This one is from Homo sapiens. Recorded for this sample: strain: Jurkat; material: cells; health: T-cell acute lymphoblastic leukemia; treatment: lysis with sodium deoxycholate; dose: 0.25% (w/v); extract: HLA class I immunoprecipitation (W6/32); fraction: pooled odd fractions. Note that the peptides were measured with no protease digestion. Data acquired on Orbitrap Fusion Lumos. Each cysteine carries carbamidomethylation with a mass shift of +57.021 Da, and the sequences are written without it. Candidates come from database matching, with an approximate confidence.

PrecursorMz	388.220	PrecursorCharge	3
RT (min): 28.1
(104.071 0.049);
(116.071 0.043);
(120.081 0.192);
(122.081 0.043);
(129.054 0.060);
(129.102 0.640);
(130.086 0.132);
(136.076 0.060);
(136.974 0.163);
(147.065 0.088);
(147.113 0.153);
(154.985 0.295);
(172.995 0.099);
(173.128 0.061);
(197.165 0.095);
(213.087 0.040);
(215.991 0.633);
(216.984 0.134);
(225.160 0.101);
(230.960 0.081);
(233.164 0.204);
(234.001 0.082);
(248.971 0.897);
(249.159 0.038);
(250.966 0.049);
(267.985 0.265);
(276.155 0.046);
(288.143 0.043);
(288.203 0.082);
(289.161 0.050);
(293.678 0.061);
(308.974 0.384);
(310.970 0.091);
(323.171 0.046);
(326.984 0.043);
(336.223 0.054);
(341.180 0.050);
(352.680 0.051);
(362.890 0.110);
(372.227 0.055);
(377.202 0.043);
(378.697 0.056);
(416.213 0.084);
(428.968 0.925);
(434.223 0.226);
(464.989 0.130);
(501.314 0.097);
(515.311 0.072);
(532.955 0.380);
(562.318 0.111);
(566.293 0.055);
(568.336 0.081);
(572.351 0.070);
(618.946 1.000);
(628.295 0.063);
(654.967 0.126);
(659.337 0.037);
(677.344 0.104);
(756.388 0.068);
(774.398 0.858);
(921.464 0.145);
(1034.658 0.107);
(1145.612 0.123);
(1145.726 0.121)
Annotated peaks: 120.081 imm(F), 129.102 y(1)-H2O, 130.086 y(1)-NH3, 147.113 y(1), 225.160 b(2)-NH3, 276.155 y(2), 341.180 PDK internal, 372.227 b(3)-NH3, 377.202 y(3), 378.697 y(7)-H2O^2, 416.213 y(4)-H2O, 434.223 y(4), 562.318 y(5), 628.295 PDKGTE internal, 659.337 y(6)-H2O, 677.344 y(6), 756.388 y(7)-H2O, 774.398 y(7), 921.464 y(8)
Peptide: KLFPDKGTEK
Posterior probability: 99%
Runners-up: nothing close
PTMs: none; Monoisotopic mass: 1161.6394 Da; Share of listed intensity explained: 29%; Backbone bonds with an ion: 8 of 9; Source protein: DENN domain-containing protein 4C (DENND4C, Q5VZ89); Position in protein: 651-660; Species: Homo sapiens; Residues the ladder does not order: K1-L2